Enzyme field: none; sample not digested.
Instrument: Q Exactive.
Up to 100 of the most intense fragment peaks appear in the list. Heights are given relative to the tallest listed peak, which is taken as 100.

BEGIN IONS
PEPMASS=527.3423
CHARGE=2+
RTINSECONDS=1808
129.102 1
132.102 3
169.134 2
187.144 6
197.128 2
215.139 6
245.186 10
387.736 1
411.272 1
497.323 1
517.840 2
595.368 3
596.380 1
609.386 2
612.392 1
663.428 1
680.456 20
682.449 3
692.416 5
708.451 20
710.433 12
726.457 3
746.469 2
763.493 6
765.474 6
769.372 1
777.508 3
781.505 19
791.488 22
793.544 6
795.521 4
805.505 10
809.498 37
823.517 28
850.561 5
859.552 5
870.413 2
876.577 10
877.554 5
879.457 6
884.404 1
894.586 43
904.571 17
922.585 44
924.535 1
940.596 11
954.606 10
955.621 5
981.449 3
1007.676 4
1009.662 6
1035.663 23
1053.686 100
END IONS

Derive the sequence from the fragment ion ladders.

The precursor at m/z 527.3423, charge 2+, has a neutral mass of 1052.670 Da.

y ladder, starting at 19.018 for water plus a proton, read from the C-terminus:
y1 132.102: +113.084 = L/I
y2 245.186: +113.084 = L/I
y? 954.606: +709.420 = unidentified residues
From the final y ion to the whole peptide (MH+): 99.07 = V

b series, read from the N-terminus, starting from a proton (1.007):
b2 197.128: +196.121 = tentatively P + V, order unknown
b? 595.368: +398.240 = unidentified residues
b? 708.451: +113.083 = L/I
b? 809.498: +101.047 = T
b? 922.585: +113.087 = L/I
Difference between MH+ less water and the last b ion: 113.08 = L/I

Across the two ladders, b 197.128 to the complement of y 954.606: 97.05 = P

That gives VP(398.240 Da)LTLL; these steps do not settle the rest. Read L as L or I.

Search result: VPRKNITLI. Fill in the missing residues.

398.240 = RKN (calculated 398.239)
Calculated mass 1052.671 Da; observed 1052.670 Da.

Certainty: high
Peak annotations: 132.102 = y1 | 245.186 = y2 | 954.606 = y8 | 197.128 = b2 | 595.368 = b5 | 708.451 = b6 | 809.498 = b7 | 922.585 = b8 | 791.488 = b7-H2O | 904.571 = b8-H2O | 169.134 = a2 | 680.456 = a6 | 781.505 = a7 | 894.586 = a8 | 609.386 = int. PRKNI | 710.433 = int. PRKNIT